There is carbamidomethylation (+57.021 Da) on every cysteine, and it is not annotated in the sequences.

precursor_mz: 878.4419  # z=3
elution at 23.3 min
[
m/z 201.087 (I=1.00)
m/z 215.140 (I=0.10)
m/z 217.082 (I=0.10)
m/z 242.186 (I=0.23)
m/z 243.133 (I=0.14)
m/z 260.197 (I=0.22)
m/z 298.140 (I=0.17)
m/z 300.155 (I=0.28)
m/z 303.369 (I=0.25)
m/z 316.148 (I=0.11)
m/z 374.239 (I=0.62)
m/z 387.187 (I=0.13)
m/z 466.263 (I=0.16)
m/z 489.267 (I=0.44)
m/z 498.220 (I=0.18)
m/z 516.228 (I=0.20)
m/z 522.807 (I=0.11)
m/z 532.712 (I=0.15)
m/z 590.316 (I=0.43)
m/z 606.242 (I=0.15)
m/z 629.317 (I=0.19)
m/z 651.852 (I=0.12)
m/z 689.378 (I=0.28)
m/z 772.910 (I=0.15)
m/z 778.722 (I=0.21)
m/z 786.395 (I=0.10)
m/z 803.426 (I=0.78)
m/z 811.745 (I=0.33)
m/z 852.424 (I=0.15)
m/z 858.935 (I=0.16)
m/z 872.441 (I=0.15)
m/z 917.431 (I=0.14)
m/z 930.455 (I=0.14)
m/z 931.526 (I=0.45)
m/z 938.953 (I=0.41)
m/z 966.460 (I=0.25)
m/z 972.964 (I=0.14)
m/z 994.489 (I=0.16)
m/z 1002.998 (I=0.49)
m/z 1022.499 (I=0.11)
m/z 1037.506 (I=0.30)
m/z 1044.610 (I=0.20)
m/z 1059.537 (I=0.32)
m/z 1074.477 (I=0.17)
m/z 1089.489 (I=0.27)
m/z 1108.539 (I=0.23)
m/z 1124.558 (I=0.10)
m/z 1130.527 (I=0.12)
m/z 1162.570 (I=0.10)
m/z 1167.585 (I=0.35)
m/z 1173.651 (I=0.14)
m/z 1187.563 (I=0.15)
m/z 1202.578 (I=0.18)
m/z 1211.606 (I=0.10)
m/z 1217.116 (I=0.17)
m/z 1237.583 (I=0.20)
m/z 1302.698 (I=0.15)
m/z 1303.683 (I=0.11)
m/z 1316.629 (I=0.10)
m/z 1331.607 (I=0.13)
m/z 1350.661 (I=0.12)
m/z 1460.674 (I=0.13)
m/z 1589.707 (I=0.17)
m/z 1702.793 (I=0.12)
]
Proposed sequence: AEVSELKCGDLEEELKNVTN[Deamidated]NLK (probable, 85%); or AEVSELKCGDLEEELKNVTNN[Deamidated]LK (unlikely, 10%)
Chemical formula: C110H185N29O43S | Theoretical neutral mass: 2632.2902 Da | Backbone bonds with an ion: 19 of 22 | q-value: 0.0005 | From protein: Tropomyosin alpha-4 chain (TPM4, P67936) | Measured neutral mass: 2632.304 Da
Matched peaks, assuming the first:
201.09  b2
215.14  internal EL-CO
217.08  internal SE
242.19  y2-H2O
243.13  internal EL
260.20  y2
298.14  internal EVS-H2O
300.16  b3
316.15  internal EVS
374.24  y3
387.19  b4
466.26  y8^2
489.27  y4
498.22  b5-H2O
516.23  b5
522.81  y9^2
590.32  y5
629.32  b6
651.85  y11^2
689.38  y6
772.91  y13^2
778.72  y20^3
786.40  y7-NH3
803.43  y7
811.75  y21^3
858.94  y15^2
872.44  parent-H2O^3
917.43  b8
930.46  y16-NH3^2
931.53  y8
938.95  y16^2
972.96  b17^2
994.49  y17-NH3^2
1003.00  y17^2
1022.50  b18^2
1044.61  y9
1059.54  y18^2
1089.49  b10
1130.53  b20^2
1167.59  y20^2
1173.65  y10
1187.56  b21^2
1202.58  b11
1217.12  y21^2
1302.70  y11
1331.61  b12
1460.67  b13
1589.71  b14
1702.79  b15

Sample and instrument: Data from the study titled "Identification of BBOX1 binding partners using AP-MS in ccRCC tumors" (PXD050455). Origin (species): Homo sapiens. The sample: material: cell-derived xenograft tumor; extract: HA-agarose immunoprecipitate, tryptic digest. Protease: trypsin. Spectra were acquired by HCD fragmentation; the instrument was Q Exactive HF.